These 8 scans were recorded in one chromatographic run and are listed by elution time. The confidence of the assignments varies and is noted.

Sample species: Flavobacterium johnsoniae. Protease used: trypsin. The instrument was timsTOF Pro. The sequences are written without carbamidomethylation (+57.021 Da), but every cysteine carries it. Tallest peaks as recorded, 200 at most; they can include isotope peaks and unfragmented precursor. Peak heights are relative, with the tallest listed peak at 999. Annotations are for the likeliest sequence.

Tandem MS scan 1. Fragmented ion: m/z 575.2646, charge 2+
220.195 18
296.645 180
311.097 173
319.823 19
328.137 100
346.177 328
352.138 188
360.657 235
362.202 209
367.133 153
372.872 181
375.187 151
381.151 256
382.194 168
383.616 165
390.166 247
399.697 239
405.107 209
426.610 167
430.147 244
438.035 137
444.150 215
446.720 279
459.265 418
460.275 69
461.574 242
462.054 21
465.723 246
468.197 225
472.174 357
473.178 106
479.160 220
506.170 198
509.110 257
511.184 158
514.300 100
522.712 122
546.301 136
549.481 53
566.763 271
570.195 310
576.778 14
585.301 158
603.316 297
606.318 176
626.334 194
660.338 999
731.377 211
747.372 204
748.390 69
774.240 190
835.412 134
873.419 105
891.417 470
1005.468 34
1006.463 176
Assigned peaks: nothing assigned
Proposed sequence: none found

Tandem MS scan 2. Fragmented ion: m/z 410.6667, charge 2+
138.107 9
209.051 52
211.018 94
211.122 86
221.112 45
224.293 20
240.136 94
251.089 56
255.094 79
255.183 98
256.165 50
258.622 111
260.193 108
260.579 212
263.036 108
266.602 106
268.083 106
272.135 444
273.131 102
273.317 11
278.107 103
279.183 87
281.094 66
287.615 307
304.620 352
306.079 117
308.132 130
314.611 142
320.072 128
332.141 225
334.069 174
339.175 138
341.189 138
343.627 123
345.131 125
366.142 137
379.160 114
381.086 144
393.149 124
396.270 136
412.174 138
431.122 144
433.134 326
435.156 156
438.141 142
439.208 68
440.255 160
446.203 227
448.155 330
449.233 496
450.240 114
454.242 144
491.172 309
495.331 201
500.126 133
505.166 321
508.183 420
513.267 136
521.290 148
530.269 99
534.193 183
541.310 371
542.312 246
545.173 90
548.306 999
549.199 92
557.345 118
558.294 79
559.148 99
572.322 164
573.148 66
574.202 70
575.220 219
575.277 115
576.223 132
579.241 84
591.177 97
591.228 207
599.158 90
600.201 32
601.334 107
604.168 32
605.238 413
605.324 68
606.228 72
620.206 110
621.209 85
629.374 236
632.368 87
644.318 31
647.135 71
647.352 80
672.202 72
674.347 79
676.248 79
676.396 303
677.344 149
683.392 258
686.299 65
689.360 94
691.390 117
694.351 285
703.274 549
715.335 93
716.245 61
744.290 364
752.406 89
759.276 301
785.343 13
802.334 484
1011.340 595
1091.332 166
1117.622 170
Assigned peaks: nothing assigned
Proposed sequence: no confident match

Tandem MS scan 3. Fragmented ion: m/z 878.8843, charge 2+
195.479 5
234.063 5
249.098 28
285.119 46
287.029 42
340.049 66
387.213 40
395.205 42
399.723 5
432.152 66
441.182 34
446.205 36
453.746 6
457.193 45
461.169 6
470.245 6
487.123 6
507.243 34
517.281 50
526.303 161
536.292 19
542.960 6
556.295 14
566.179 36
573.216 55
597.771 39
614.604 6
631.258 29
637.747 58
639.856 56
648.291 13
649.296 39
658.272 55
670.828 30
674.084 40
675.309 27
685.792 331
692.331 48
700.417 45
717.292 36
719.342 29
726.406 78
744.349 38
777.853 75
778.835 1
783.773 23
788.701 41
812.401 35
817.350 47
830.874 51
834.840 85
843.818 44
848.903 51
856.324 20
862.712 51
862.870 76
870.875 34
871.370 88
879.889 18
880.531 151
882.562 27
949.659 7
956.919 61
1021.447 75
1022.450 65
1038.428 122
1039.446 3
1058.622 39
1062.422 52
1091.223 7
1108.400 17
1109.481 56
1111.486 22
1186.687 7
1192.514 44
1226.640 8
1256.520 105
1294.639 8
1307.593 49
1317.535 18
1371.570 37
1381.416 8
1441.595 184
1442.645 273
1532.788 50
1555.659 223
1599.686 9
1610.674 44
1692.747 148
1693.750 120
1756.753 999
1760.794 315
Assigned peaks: nothing assigned
Proposed sequence: not identified

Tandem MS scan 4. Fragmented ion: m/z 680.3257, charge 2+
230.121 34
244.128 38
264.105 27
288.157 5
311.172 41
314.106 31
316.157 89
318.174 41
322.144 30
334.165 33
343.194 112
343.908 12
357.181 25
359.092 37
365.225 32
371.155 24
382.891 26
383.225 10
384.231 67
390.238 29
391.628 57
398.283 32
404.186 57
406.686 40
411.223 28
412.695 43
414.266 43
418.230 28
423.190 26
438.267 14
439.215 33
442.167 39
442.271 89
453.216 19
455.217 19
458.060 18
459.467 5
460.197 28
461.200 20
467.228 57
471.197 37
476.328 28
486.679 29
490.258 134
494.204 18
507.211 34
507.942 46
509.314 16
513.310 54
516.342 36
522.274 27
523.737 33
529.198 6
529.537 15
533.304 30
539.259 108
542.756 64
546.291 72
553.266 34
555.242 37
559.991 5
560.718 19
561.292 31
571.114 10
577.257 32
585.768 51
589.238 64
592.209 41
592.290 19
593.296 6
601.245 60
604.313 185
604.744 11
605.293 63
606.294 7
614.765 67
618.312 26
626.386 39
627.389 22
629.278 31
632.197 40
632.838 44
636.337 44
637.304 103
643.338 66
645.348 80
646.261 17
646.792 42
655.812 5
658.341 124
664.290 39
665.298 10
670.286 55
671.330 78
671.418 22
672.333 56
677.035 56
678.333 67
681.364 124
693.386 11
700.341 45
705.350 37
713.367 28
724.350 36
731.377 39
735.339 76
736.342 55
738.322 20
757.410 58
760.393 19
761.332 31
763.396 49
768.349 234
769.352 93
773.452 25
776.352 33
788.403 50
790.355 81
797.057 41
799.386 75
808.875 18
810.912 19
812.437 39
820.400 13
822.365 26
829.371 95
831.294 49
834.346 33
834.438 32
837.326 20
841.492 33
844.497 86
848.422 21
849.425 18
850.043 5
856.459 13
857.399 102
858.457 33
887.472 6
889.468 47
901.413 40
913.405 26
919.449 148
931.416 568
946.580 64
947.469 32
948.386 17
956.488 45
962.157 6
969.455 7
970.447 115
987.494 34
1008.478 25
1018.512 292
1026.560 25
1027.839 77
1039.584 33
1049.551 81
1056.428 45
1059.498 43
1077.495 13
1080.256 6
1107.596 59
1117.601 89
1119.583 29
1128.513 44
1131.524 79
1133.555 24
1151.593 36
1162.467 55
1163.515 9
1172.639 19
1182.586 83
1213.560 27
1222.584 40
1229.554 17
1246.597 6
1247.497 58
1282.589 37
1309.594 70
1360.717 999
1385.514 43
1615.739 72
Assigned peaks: y(4) 490.26, y(5) +D 605.29, y(6) +Y 768.35, y(7) +Y 931.42, y(9) +SI 1131.52, b(5) 592.29, y(7)-H2O 913.41, y(10)-H2O++ 614.77, b(4)-H2O 411.22, a(3) 288.16, precursor-H2O++ 671.33, b(5) iso1 593.30, y(5) iso1 606.29, y(6) iso1 769.35
Proposed sequence: IDSIYYDLDSR
Match confidence: 90%

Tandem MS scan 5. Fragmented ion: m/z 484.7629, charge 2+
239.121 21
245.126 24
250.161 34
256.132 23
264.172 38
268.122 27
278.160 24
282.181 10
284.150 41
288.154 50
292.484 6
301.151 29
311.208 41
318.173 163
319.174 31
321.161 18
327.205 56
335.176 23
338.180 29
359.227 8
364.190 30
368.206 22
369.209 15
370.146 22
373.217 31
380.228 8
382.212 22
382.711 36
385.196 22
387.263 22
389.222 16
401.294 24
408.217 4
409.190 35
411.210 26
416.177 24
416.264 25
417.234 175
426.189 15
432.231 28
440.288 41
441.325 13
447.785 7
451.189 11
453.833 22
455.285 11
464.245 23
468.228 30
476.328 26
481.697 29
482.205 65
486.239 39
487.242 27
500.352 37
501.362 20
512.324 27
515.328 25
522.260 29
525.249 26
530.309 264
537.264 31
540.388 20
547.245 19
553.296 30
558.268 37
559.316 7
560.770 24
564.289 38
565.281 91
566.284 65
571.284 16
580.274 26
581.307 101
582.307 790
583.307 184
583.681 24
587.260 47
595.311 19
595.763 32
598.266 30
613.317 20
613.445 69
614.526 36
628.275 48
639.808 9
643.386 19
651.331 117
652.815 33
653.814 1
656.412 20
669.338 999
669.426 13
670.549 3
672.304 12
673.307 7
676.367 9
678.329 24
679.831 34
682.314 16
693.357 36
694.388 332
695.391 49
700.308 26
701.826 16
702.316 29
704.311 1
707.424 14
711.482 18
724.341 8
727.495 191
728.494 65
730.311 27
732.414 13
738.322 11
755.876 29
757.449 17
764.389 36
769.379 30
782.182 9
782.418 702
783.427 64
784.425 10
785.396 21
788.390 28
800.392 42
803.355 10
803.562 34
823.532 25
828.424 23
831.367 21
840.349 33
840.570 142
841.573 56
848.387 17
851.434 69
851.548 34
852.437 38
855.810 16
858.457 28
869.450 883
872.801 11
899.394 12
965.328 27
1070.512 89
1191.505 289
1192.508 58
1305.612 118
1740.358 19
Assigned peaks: nothing assigned
Proposed sequence: not identified

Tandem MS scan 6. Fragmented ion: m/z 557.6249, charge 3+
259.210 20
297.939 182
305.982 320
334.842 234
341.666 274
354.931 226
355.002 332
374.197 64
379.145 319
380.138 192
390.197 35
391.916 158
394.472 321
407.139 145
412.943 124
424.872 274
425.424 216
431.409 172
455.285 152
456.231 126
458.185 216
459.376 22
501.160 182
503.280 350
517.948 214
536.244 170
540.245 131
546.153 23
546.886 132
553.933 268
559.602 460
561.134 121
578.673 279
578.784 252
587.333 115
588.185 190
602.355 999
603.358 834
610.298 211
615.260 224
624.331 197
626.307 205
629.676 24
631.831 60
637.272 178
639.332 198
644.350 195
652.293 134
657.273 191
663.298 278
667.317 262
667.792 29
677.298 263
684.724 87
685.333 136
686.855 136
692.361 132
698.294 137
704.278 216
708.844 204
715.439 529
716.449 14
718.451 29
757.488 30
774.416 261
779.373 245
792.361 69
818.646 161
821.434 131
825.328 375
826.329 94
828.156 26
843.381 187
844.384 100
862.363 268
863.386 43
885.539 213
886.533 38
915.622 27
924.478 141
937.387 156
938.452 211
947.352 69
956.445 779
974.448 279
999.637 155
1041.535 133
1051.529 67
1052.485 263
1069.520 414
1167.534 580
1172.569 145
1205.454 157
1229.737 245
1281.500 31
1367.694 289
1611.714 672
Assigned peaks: nothing assigned
Proposed sequence: unassigned

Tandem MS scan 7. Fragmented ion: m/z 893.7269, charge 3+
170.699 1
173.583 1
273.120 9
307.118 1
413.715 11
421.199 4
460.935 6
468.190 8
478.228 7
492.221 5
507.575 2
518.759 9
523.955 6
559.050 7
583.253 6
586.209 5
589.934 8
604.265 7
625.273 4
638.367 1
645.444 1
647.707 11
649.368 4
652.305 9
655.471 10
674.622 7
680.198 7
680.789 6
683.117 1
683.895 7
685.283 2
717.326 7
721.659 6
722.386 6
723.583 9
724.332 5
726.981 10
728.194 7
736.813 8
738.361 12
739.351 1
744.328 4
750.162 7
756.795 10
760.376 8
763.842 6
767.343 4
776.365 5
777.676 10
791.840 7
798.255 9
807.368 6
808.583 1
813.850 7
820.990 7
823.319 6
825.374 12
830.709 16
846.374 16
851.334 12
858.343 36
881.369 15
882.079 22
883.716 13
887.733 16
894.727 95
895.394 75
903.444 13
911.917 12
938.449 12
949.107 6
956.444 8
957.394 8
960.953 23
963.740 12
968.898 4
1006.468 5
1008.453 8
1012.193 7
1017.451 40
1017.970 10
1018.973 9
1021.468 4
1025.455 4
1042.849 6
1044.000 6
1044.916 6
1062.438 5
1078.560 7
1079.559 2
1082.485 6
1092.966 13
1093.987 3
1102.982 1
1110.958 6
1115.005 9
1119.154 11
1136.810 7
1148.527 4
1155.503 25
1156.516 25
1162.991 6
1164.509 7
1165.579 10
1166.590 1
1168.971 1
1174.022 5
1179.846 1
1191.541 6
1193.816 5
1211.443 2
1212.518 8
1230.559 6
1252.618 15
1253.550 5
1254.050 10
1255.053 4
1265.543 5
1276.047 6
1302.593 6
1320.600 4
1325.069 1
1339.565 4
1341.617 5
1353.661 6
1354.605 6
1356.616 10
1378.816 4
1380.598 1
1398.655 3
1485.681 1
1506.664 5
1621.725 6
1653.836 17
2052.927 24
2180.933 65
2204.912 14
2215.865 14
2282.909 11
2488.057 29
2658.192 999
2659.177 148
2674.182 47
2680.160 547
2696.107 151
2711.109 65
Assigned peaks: nothing assigned
Proposed sequence: no reliable match

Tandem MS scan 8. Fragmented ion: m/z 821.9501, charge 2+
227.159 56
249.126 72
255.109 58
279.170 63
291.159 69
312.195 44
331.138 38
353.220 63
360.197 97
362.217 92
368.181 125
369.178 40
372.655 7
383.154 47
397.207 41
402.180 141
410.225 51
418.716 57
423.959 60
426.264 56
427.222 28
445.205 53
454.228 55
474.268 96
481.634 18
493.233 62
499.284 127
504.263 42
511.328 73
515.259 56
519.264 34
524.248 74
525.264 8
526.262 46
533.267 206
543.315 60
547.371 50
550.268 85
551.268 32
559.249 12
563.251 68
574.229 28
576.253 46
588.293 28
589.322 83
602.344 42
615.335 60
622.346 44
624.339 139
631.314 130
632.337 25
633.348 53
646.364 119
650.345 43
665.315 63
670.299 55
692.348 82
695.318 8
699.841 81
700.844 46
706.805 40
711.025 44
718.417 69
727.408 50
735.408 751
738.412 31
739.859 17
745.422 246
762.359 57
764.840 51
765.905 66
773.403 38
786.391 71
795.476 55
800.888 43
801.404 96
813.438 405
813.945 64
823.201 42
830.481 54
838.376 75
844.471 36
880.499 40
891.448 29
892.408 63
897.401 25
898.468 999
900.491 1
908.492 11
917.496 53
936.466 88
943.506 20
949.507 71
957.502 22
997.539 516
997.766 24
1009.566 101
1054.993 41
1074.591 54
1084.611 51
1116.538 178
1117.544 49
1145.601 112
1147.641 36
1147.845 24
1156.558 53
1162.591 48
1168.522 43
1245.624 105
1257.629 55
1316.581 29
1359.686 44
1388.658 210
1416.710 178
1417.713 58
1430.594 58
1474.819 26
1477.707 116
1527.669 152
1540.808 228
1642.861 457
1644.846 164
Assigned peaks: nothing assigned
Proposed sequence: unknown